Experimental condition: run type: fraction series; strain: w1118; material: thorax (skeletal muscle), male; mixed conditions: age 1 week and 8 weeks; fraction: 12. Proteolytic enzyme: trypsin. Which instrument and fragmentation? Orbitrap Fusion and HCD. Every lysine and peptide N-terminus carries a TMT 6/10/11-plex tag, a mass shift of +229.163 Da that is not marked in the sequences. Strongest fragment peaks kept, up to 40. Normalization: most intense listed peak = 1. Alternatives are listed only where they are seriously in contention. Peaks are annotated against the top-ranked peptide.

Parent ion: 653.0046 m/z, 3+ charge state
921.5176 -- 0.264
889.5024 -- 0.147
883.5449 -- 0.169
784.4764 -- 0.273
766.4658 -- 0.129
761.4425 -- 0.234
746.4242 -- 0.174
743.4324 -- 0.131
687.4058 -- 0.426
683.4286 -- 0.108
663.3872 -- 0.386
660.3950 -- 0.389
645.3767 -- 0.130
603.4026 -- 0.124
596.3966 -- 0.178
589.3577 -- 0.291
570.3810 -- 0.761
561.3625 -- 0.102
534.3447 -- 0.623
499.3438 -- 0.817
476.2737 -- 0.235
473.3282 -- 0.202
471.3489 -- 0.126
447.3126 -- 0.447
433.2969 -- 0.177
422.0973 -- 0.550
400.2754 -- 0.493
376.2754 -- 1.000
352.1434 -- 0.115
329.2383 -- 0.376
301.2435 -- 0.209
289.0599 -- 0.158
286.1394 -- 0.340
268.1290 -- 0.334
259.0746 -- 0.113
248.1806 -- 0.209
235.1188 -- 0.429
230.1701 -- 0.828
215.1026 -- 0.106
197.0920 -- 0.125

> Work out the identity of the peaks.
y1 = 376.2754; y2 = 447.3126; y3 = 534.3447; y4 = 663.3872; b1 = 329.2383; b2 = 476.2737; b3 = 589.3577; b4 = 660.3950; b5 = 761.4425; b6 = 889.5024; y4-H2O = 645.3767; y5-CH4SO = 746.4242; b4-CH4SO = 596.3966; b5-H2O = 743.4324; a1 = 301.2435; a3 = 561.3625; whole tag = 230.1701

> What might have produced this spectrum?
VM(+15.99)IATQEEM(+15.99)ESAK 99%

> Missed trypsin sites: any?
Zero missed sites.

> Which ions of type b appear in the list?
b1, b2, b3, b4, b5 and b6.

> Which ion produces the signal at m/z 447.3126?
The annotation at m/z 447.3126 is y2, which stands for the last 2 residues (AK), charge 1+.